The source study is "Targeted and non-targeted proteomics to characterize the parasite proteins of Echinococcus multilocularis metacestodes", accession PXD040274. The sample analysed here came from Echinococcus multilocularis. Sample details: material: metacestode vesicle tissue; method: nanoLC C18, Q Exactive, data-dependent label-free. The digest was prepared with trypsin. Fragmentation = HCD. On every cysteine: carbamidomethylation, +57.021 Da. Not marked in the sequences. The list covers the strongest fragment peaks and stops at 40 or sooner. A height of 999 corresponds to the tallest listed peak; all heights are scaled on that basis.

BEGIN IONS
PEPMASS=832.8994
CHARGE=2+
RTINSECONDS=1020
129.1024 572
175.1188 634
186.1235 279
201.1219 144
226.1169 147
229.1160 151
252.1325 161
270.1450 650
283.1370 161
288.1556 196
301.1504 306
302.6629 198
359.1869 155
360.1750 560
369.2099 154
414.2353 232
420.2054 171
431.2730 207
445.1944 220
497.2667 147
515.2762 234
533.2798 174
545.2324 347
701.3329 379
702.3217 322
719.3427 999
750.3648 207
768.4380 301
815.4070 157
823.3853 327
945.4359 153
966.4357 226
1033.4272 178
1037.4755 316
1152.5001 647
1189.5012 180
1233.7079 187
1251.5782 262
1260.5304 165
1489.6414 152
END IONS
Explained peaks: {"y4+": 420.21, "y7+ +TTQ": 750.36, "y9+ +TD": 966.44, "y10+ +A": 1037.48, "y11+ +D": 1152.50, "y12+ +V": 1251.58, "b2+ +GK": 186.12, "b3+ +D": 301.15, "b4+ +L": 414.24, "y1-H2O+": 129.10, "b3-H2O+": 283.14}
Best match: GKDLVDATDTTQSGEK
Probability: 0.99
Formula: C67H113N19O30
Share of listed intensity explained: 30%
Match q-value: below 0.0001
From protein: Large ribosomal subunit protein eL6 (EmuJ_000322250, A0A068XV25)
Protein positions: 158-173
Taxon: Echinococcus multilocularis
Measured neutral mass: 1663.784 Da
Order not fixed by the main ion series: G1-K2, T8-D9, T10-Q12, S13-K16